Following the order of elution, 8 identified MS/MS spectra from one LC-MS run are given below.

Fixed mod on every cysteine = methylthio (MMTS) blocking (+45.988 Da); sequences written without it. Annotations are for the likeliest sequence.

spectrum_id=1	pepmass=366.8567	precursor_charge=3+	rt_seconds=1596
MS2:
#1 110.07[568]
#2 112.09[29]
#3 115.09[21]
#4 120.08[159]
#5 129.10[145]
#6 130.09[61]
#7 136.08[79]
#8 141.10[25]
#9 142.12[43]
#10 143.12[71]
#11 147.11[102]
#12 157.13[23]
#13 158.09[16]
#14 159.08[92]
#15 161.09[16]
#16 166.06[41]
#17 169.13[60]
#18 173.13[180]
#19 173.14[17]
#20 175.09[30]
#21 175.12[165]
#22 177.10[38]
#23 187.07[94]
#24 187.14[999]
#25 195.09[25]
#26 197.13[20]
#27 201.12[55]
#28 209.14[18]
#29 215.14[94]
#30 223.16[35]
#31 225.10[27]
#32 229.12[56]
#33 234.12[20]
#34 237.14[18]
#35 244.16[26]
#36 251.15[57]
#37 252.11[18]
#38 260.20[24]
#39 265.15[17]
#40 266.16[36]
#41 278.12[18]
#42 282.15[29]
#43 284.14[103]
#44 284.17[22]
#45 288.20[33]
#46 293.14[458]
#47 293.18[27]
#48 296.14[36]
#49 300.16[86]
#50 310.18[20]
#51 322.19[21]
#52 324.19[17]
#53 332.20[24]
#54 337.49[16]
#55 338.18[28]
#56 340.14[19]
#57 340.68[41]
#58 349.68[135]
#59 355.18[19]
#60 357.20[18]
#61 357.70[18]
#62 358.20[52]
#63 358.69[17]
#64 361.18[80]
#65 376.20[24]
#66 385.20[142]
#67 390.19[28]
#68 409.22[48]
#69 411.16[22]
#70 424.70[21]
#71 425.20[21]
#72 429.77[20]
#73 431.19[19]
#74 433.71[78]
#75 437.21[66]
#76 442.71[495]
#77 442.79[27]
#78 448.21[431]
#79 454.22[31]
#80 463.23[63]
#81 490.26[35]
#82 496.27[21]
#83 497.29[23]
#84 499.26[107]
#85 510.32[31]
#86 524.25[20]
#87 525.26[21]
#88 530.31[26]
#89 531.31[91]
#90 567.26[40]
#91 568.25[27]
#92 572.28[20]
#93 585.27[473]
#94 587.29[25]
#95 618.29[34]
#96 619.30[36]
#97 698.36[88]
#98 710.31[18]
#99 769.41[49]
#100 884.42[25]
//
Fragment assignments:
110.07  H immonium
112.09  R-NH3 immonium
158.09  y(1)-NH3
159.08  int. DA-CO
175.12  y(1)
187.07  int. DA
187.14  a(2)
197.13  b(2)-H2O
201.12  int. LD-CO
215.14  b(2)
223.16  int. LH-CO
225.10  int. HS
229.12  int. LD
251.15  int. LH
284.14  y(5)-H2O 2+
293.14  y(5) 2+
300.16  int. LDA
322.19  int. ALH
338.18  int. LHS
340.68  y(6)-H2O 2+
349.68  y(6) 2+
361.18  y(3)
376.20  y(7)-H2O 2+
385.20  y(7) 2+
409.22  int. ALHS
411.16  int. HSGE
431.19  y(4)-NH3
433.71  y(8)-H2O 2+
437.21  int. DALH
442.71  y(8) 2+
448.21  y(4)
499.26  y(9) 2+
567.26  y(5)-H2O
585.27  y(5)
698.36  y(6)
884.42  y(8)
Putative IDs:
  TLDALHSGER (almost certain, 99%)
Chemical formula: C45H75N15O17
Bond coverage: 8 of 9

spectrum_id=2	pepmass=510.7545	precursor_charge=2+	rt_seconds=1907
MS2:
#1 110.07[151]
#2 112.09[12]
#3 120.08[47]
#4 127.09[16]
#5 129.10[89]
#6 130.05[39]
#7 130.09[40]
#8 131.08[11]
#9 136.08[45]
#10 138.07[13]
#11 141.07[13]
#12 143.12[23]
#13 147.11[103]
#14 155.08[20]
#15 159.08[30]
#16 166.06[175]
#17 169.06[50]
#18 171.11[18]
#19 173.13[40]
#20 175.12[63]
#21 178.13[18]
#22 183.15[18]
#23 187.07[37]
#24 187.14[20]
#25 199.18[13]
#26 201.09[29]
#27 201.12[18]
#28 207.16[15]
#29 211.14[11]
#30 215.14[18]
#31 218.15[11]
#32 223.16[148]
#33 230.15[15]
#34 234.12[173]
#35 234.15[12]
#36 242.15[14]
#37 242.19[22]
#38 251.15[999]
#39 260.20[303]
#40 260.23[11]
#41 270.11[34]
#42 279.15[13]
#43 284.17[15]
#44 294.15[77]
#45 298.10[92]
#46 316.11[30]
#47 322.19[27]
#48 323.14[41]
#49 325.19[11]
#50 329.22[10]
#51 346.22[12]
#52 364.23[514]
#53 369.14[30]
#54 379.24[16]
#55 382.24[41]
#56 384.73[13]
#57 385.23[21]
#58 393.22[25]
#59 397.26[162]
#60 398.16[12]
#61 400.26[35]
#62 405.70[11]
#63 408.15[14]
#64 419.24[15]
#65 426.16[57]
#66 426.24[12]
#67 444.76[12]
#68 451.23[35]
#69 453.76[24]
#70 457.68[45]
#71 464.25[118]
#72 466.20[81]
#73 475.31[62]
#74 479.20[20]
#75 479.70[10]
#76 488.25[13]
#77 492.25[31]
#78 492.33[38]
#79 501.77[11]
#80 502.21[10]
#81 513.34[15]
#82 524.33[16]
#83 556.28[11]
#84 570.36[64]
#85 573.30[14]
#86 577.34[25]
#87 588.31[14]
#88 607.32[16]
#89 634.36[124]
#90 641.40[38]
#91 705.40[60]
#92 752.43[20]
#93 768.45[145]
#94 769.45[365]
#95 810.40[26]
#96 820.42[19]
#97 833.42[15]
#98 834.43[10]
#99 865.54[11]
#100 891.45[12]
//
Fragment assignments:
129.10  y(1)-H2O
130.09  y(1)-NH3
147.11  y(1)
159.08  a(2)
169.06  b(2)-H2O
187.07  b(2)
230.15  y(2)-CH4SO
294.15  y(2)
298.10  b(3)-H2O
316.11  b(3)
329.22  y(3)-CH4SO
369.14  b(4)-H2O
393.22  y(3)
400.26  y(4)-CH4SO
426.16  b(5)-H2O
464.25  y(4)
513.34  y(5)-CH4SO
570.36  y(6)-CH4SO
577.34  y(5)
634.36  y(6)
641.40  y(7)-CH4SO
705.40  y(7)
810.40  b(9)-CH4SO
834.43  y(8)
891.45  y(9)
Putative IDs:
  EGEAGIAVM(ox)K (almost certain, 99%)
Chemical formula: C42H73N11O16S
Bond coverage: 9 of 9

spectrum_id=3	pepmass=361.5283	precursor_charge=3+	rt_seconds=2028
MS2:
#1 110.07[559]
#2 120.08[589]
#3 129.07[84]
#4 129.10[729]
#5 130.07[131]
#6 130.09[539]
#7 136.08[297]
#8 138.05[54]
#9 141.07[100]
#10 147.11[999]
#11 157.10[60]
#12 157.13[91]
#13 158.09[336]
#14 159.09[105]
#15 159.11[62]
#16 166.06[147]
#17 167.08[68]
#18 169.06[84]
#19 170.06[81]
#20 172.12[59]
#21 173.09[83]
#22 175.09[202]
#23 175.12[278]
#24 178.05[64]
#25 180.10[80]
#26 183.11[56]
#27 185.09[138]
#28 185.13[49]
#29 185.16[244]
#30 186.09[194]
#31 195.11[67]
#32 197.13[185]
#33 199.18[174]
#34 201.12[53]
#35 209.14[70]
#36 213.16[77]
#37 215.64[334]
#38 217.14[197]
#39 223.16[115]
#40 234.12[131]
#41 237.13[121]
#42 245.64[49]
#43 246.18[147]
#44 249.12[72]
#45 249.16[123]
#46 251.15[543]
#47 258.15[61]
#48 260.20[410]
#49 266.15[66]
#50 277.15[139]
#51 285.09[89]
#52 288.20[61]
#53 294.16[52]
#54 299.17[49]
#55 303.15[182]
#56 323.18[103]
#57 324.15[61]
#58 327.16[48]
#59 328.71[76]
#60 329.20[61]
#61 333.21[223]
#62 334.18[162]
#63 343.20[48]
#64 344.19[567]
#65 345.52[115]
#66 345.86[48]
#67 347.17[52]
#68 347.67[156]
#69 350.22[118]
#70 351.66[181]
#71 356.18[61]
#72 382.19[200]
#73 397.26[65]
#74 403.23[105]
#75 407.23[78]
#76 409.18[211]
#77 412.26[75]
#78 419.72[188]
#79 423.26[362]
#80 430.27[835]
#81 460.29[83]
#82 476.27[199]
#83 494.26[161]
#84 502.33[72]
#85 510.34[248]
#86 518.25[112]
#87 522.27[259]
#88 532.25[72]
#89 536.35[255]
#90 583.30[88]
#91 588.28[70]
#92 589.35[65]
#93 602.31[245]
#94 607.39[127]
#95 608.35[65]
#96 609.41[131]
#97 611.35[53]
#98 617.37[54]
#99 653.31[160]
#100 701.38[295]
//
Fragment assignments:
110.07  H immonium
129.10  y(1)-H2O
130.09  y(1)-NH3
147.11  y(1)
215.64  y(4) 2+
217.14  a(2)
246.18  y(2)
294.16  int. HVG
327.16  b(6) 2+
333.21  y(3)
350.22  int. LHV
382.19  b(3)
409.18  int. HVGD
412.26  y(4)-H2O
419.72  y(8) 2+
430.27  y(4)
476.27  y(9) 2+
602.31  y(6)
653.31  b(6)
701.38  y(7)
Putative IDs:
  MLHVGDPSVK (almost certain, 99%)
Chemical formula: C47H79N13O14S
Bond coverage: 8 of 9

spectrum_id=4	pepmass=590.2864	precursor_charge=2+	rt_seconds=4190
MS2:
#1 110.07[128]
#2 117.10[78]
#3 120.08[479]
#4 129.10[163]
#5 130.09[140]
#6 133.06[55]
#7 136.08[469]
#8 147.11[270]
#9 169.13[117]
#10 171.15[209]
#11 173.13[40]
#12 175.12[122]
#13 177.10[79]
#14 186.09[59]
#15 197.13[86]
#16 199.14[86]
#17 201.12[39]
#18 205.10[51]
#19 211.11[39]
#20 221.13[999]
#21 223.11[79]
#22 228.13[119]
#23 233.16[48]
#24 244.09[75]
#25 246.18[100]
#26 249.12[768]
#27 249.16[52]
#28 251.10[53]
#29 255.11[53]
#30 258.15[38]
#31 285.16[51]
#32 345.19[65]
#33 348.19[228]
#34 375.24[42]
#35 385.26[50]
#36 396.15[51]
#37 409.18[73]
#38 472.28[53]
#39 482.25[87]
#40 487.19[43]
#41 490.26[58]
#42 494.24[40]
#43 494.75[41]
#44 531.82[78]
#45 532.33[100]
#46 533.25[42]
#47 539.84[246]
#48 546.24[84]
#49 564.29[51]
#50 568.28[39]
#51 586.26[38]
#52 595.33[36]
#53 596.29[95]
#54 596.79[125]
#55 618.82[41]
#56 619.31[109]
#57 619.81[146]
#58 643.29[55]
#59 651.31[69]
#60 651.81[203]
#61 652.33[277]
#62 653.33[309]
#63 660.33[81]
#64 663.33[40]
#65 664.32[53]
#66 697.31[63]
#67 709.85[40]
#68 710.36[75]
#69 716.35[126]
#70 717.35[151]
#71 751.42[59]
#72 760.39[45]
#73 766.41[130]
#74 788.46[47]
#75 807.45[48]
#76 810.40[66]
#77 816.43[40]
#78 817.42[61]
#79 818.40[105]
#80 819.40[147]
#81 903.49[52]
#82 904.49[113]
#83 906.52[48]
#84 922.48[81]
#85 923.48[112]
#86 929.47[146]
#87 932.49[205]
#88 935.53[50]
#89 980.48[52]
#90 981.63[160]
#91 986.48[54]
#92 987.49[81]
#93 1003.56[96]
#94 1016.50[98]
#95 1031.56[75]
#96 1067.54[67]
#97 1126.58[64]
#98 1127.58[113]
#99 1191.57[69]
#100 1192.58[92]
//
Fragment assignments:
136.08  Y immonium
175.12  y(1)
223.11  a(2)
251.10  b(2)
375.24  y(3)
396.15  b(3)-H2O
490.26  y(4)
766.41  y(6)
929.47  y(7)
1016.50  y(8)
Putative IDs:
  YSYLYDLSR (highly likely, 90%)
Chemical formula: C55H78N12O17
Bond coverage: 6 of 8

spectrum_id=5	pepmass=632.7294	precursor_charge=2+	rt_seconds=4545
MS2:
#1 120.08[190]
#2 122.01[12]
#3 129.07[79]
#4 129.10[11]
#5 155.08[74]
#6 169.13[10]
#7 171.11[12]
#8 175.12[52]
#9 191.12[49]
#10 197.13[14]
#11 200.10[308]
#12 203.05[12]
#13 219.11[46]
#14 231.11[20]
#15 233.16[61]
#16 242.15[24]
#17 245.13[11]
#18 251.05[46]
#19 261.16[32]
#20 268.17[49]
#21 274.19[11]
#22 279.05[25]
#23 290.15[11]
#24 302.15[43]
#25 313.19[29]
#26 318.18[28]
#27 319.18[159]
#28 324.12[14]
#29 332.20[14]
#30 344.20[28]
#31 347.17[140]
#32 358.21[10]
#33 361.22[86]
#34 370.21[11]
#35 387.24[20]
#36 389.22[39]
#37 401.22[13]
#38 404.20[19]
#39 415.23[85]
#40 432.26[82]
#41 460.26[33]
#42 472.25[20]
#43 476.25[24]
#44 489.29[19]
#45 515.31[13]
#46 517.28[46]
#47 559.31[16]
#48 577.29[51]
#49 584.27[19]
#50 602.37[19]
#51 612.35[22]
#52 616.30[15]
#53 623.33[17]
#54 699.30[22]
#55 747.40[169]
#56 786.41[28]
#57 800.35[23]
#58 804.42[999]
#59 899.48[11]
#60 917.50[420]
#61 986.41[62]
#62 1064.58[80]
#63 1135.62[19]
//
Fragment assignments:
120.08  F immonium
122.01  a(1)
175.12  y(1)
251.05  a(2)
279.05  b(2)
324.12  y(2)
584.27  y(4)
699.30  y(5)
800.35  y(6)
986.41  y(8)
Putative IDs:
  CEGETDFICR (highly likely, 90%)
Chemical formula: C49H77N13O18S4
Bond coverage: 6 of 9
Looks chimeric with: GAAFLGLGTDSVR, charge 2, m/z 632.34; its peaks: b(2) 129.07, b(3) 200.10, y(2) 274.19, b(4) 347.17, y(3) 361.22, b(5) 460.26, y(4) 476.25, b(6) 517.28, y(5) 577.29, y(7) 747.40, y(8) 804.42, y(9) 917.50, y(10) 1064.58, y(11) 1135.62

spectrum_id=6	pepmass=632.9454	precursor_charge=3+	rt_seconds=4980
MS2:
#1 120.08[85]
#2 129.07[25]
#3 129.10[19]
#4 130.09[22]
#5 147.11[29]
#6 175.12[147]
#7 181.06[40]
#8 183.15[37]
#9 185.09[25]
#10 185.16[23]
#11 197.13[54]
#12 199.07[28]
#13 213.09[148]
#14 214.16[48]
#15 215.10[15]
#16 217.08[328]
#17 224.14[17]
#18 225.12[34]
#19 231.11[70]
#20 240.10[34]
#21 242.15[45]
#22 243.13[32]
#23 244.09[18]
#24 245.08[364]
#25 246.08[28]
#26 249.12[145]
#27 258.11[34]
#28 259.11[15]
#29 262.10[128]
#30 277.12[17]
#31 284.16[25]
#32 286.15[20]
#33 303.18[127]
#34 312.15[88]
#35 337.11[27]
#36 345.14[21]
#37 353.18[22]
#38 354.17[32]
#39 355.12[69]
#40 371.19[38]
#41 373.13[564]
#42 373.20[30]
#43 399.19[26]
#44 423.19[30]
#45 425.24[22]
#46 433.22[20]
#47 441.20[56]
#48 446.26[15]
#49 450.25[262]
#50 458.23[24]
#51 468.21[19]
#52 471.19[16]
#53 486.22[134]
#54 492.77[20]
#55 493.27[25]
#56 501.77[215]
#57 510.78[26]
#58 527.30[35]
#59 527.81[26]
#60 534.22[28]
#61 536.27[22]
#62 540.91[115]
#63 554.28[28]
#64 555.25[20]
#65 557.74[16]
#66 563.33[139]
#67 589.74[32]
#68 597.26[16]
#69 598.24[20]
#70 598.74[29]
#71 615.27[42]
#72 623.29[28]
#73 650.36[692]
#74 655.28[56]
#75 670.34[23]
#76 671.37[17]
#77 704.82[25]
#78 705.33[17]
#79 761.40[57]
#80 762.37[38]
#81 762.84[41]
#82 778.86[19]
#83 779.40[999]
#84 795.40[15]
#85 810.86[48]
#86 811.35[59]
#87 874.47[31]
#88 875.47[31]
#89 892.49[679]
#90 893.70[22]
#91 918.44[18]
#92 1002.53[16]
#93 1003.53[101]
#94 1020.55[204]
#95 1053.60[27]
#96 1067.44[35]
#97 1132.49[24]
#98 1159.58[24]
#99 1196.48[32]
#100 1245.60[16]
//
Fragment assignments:
120.08  F immonium
129.10  y(1)-H2O
130.09  y(1)-NH3
147.11  y(1)
249.12  a(2)
259.11  b(2)-H2O
277.12  b(2)
446.26  y(4)
471.19  b(4)-H2O
534.22  y(9) 2+
540.91  y(14) 3+
589.74  y(10)-H2O 2+
598.74  y(10) 2+
623.29  y(11)-CH4SO 2+
655.28  y(11) 2+
670.34  y(6)
704.82  y(12) 2+
778.86  y(14)-CH4SO 2+
810.86  y(14) 2+
811.35  b(14) 2+
918.44  y(8)
1067.44  y(9)
1196.48  y(10)
Putative IDs:
  EFPDVLECTM(ox)SHAVEK (highly likely, 90%)
Chemical formula: C80H125N19O28S3
Bond coverage: 10 of 15
Looks chimeric with: DEQLESLFQR, charge 2, m/z 632.81; its peaks: y(1) 175.12, b(2) 245.08, y(2) 303.18, b(3) 373.13, y(3) 450.25, y(4) 563.33, y(5) 650.36, y(6) 779.40, y(7) 892.49, y(8) 1020.55

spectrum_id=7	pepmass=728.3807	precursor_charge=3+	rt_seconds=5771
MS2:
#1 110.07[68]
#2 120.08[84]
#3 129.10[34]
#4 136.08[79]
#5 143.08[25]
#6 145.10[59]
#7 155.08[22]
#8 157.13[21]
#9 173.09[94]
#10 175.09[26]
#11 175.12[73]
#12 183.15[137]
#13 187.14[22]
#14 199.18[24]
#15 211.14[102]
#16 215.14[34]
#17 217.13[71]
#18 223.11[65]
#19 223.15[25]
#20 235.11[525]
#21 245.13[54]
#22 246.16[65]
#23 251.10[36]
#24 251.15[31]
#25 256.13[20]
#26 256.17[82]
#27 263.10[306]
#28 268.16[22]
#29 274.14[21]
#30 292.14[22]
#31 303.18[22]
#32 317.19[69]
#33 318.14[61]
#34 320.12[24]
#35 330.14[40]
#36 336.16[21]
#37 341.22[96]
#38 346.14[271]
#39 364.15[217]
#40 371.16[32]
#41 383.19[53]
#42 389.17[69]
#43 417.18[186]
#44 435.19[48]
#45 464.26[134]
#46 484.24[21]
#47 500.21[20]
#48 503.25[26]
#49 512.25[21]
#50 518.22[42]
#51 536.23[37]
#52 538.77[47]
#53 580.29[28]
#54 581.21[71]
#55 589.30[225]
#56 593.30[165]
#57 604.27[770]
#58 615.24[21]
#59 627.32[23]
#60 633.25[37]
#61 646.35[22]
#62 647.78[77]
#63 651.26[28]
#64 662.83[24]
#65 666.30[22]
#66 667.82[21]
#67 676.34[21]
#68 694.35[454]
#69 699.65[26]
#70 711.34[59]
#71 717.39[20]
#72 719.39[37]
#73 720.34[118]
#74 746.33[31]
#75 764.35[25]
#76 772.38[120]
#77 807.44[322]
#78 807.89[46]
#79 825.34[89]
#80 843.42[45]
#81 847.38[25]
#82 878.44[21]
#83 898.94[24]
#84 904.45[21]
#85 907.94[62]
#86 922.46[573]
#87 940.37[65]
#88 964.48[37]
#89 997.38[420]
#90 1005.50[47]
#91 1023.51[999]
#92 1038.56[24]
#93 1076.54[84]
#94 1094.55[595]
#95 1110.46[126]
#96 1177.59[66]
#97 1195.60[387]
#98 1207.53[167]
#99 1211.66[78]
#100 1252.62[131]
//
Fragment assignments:
110.07  H immonium
120.08  F immonium
143.08  b(2)
175.12  y(1)
246.16  y(2)
256.17  b(3)
383.19  y(7) 2+
666.30  y(6)
772.38  y(15) 2+
807.89  y(16) 2+
843.42  y(17) 2+
898.94  y(18)-H2O 2+
907.94  y(18) 2+
964.48  y(19) 2+
1252.62  y(12)
Putative IDs:
  AALLEAAPGHPSGFVVLASCAR (highly likely, 90%)
Chemical formula: C96H155N27O27S2
Bond coverage: 11 of 21
Looks chimeric with: YSPLGDMLCEAGR, charge 2, m/z 729.32; its peaks: b(2) 251.10, y(3) 303.18, y(5) 581.21, y(7) 825.34, y(8) 940.37, y(11) 1207.53

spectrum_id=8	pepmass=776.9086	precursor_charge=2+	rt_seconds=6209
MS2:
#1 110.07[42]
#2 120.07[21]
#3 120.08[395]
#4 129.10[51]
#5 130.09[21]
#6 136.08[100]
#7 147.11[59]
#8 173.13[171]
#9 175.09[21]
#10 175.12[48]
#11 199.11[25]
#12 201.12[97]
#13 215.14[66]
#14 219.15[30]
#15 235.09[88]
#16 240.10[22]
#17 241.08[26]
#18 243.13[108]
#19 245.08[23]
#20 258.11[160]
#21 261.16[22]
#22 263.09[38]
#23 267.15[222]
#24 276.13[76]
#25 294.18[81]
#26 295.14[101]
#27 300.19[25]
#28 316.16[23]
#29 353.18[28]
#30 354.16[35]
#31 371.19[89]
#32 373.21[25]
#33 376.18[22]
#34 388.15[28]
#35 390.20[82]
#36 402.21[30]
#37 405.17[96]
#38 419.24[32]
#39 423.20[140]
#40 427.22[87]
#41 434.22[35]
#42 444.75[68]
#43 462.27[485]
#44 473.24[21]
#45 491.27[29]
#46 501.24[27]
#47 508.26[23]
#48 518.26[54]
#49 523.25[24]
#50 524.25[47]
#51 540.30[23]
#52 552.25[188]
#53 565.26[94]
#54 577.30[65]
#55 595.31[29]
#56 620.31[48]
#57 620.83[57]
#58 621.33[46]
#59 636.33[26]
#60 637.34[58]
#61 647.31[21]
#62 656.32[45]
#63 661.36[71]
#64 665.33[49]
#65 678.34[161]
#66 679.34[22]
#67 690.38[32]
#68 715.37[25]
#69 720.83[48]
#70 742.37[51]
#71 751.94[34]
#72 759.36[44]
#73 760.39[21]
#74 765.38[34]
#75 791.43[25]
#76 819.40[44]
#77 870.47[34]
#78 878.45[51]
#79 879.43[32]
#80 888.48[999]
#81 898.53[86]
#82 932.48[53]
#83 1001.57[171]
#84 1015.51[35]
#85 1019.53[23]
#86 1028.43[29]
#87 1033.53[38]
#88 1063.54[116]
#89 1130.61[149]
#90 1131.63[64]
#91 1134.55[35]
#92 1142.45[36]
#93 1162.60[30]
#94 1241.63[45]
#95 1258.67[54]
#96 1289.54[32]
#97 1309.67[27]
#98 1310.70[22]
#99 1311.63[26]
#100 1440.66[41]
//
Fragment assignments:
120.08  F immonium
129.10  y(1)-H2O
130.09  y(1)-NH3
147.11  y(1)
199.11  int. PT
215.14  int. TL
240.10  int. QE-H2O
243.13  int. EL
258.11  int. QE
267.15  a(2)
276.13  int. FQ
294.18  y(2)
295.14  b(2)
316.16  int. PAF
353.18  int. QEL-H2O
371.19  int. QEL
405.17  int. FQE
423.20  b(3)
427.22  int. PTLD
444.75  y(8) 2+
462.27  y(4)
518.26  int. FQEL
524.25  a(4)
552.25  b(4)
577.30  y(5)
595.31  int. PTLDPA
620.83  y(11)-H2O 2+
621.33  y(11)-NH3 2+
637.34  a(5)
647.31  b(5)-H2O
665.33  b(5)
690.38  y(6)
791.43  y(7)
870.47  y(8)-H2O
888.48  y(8)
1001.57  y(9)
1130.61  y(10)
1258.67  y(11)
Putative IDs:
  FFQELPTLDPAFK (almost certain, 99%)
Chemical formula: C76H109N15O20
Bond coverage: 10 of 12

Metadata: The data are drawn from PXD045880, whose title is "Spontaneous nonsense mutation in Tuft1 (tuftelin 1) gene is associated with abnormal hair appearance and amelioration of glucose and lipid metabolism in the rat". The sample analysed here came from Rattus norvegicus. Conditions of this sample: strain: BXH6 recombinant inbred; material: liver; genotype: Tuft1 nonsense mutant. Proteolysis: trypsin. Spectra from Orbitrap Exploris 480, fragmentation method HCD.